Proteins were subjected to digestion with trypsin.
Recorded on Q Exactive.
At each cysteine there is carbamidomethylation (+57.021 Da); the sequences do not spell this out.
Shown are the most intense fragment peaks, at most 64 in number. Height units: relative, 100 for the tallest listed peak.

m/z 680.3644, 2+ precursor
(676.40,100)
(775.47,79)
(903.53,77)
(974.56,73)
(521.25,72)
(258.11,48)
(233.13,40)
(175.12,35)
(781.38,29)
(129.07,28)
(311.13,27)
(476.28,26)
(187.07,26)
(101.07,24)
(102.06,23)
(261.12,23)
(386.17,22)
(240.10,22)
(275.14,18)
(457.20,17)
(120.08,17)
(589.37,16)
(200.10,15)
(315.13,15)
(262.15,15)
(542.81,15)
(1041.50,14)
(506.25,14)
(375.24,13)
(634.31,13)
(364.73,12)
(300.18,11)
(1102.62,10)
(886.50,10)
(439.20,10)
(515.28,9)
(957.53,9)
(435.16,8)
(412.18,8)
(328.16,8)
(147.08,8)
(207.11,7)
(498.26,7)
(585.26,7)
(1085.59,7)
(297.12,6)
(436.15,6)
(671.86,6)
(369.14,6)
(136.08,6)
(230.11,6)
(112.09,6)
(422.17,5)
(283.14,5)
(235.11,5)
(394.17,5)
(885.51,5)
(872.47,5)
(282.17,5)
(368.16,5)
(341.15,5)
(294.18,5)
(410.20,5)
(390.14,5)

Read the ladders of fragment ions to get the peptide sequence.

The precursor is at m/z 680.3644, its charge is 2+, and its neutral mass is 1358.714 Da.

Take water plus a proton (19.018) as the start and read the y series from the C-terminus:
y1 175.12: +156.10 = R
y2 262.15: +87.03 = S
y3 375.24: +113.09 = L/I
y4 476.28: +101.04 = T
y5 589.37: +113.09 = L/I
y6 676.40: +87.03 = S
y7 775.47: +99.07 = V
y8 903.53: +128.06 = Q
y9 974.56: +71.03 = A
y10 1102.62: +128.06 = Q
Delta mass, final y ion to intact peptide (MH+): 257.10 = a gap, perhaps A + W, or C(+57.02) + P, or E + Q

b fragments, read from the N-terminus, starting with one proton (1.007):
b(n) 129.07: +128.06 = a gap, perhaps Q, or A + G
b(n) 258.11: +129.04 = E
b(n) 386.17: +128.06 = Q
b(n) 457.20: +71.03 = A
b(n) 585.26: +128.06 = Q

Partial sequence: {128.06}EQAQVSLTLSR. I and L are not distinguished.

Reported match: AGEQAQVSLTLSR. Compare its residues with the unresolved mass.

Gap 128.06 -> AG (128.059)
Its calculated mass is 1358.715 Da, and the precursor gives 1358.714.

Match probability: 0.99
What each peak is:
175.12 → y1
262.15 → y2
375.24 → y3
476.28 → y4
589.37 → y5
676.40 → y6
775.47 → y7
903.53 → y8
974.56 → y9
1102.62 → y10
129.07 → b2
258.11 → b3
386.17 → b4
457.20 → b5
585.26 → b6
885.51 → y8-H2O
886.50 → y8-NH3
957.53 → y9-NH3
1085.59 → y10-NH3
542.81 → y10-H2O++
240.10 → b3-H2O
368.16 → b4-H2O
369.14 → b4-NH3
439.20 → b5-H2O
101.07 → a2
230.11 → a3
671.86 → p-NH3++
187.07 → int GE
200.10 → int QA
297.12 → int GEQ-H2O
315.13 → int GEQ
328.16 → int QAQ
102.06 → Imm-E
112.09 → Imm-R-NH3